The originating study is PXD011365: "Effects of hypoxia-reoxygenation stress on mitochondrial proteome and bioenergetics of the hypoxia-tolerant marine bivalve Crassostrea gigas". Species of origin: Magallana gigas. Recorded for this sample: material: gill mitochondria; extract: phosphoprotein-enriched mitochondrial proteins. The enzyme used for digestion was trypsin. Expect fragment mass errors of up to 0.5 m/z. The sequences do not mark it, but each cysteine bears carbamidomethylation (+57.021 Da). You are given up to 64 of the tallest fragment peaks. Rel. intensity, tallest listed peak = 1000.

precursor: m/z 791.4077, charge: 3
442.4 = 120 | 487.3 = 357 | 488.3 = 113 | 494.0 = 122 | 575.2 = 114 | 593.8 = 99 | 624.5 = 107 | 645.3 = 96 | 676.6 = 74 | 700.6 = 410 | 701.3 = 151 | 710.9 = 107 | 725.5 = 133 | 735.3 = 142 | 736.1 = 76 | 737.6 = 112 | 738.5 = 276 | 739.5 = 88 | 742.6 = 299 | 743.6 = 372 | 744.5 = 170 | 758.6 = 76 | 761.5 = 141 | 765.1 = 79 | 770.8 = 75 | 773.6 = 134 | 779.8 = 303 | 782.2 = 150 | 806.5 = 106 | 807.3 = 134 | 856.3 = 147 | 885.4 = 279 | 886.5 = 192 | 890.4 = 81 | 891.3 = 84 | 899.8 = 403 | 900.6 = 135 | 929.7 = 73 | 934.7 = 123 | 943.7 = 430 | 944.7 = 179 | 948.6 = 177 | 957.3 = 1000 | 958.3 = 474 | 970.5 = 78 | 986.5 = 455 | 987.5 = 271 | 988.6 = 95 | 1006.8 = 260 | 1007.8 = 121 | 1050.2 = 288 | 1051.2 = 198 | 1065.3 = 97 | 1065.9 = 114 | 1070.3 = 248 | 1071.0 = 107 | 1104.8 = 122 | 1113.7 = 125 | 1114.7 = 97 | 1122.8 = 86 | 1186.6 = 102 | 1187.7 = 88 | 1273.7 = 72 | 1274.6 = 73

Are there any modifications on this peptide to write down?
Modifications to report: none.

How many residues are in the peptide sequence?
23 amino acid residues.

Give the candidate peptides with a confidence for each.
SGESVDSVKPVTSITFNHPGVSK
Confidence: 99%

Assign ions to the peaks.
y18 2+ (957.3); y9 or b10 (986.5); b18 2+ (943.7); y20 3+ (700.6); y17 2+ (899.8); y21 3+ (743.6); y5 (487.3); y14 2+ (742.6); y20 2+ (1050.2); y8 (885.4); y7 (738.5); y19 2+ (1006.8); b21 2+ (1070.3); y8 13C (886.5); y16 2+ (856.3); b8 (761.5); b22 2+ (1113.7); b22-H2O 2+ (1104.8); y9 2+ or b10 2+ (494.0); b6 (575.2); y5 13C (488.3); y6 (624.5); y15 2+ (806.5); y11 or b12 (1186.6); y11 2+ or b12 2+ (593.8); y7 13C (739.5); b13 (1273.7)

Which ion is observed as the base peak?
At m/z 957.3 the ion is y18 2+, which denotes the last 18 residues (DSVKPVTSITFNHPGVSK), charge 2+.

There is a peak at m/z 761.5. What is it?
The peak at m/z 761.5 belongs to b8, i.e. the first 8 residues (SGESVDSV), charge 1+.

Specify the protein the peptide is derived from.
Translocon-associated protein subunit delta (CGI_10009415, K1RCT2), residues 120 to 142; number of other genes with the same peptide: 1.